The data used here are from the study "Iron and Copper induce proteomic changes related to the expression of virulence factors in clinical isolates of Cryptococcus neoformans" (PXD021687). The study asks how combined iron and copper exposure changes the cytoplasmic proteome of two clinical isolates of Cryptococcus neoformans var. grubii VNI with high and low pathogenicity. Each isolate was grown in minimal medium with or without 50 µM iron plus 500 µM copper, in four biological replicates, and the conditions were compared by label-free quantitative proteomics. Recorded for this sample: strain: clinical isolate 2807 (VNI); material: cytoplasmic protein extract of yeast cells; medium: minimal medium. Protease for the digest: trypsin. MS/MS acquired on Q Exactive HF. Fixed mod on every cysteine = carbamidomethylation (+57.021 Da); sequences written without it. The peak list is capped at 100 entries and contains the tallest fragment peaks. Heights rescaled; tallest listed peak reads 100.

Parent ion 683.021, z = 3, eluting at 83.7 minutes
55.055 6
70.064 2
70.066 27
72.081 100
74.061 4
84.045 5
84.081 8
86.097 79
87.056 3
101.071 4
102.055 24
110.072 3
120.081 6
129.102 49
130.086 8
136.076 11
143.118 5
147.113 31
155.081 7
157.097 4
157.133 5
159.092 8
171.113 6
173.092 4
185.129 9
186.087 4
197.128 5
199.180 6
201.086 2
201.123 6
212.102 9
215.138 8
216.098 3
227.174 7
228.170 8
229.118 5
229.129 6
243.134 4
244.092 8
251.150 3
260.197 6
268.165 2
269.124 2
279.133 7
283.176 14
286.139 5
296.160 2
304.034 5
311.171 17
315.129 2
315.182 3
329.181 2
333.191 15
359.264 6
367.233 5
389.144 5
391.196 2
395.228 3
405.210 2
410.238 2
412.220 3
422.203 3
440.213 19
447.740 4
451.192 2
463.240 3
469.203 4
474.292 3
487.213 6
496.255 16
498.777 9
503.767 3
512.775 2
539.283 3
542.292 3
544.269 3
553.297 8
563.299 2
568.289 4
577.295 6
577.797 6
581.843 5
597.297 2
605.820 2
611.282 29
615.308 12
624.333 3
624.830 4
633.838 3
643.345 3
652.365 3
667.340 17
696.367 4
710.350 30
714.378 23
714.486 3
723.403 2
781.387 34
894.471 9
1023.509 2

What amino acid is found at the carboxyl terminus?
Lysine, K.

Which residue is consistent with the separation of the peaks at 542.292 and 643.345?
With a residue mass of 101.048, threonine (T) matches the gap of 101.053.

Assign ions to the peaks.
ion	m/z
imm. P	70.066
imm. V	72.081
y1 2+	74.061
imm. E-H2O	84.045
imm. K-NH3	84.081
imm. L/I	86.097
imm. Q	101.071
imm. E	102.055
y1-H2O	129.102
y1-NH3	130.086
imm. Y	136.076
int AV-CO	143.118
y1	147.113
int PG	155.081
int GV	157.097
int LA-CO	157.133
imm. W	159.092
int AV	171.113
int TA	173.092
int LA	185.129
int GQ	186.087
int VE-CO	201.123
int PGG	212.102
int EL-CO	215.138
b2	228.170
int VE	229.118
int EL	243.134
int GVE	286.139
int PGGV	311.171
int EGQ	315.129
y2-H2O	315.182
y2	333.191
y6 2+	391.196
int PGGVE	440.213
y7 2+	447.740
b10 2+	463.240
y3	496.255
b11-H2O 2+	503.767
b11 2+	512.775
b5	542.292
int PGGVEL	553.297
b12-H2O 2+	568.289
b12 2+	577.295
b12 2+ M+1	577.797
y4	611.282
b13-H2O 2+	624.830
b13 2+	633.838
b6	643.345
y12 2+	667.340
b7-H2O	696.367
y5	710.350
b7	714.378
y6	781.387
y7	894.471
y8	1023.509

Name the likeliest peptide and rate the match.
VKEGQTAPGGVELAVDYWK (near certain)

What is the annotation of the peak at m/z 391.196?
The peak at m/z 391.196 is assigned to y6 2+, which represents the last 6 residues (AVDYWK), charge 2+.

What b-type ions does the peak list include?
b2, b5, b6, b7, b10, b11, b12 and b13.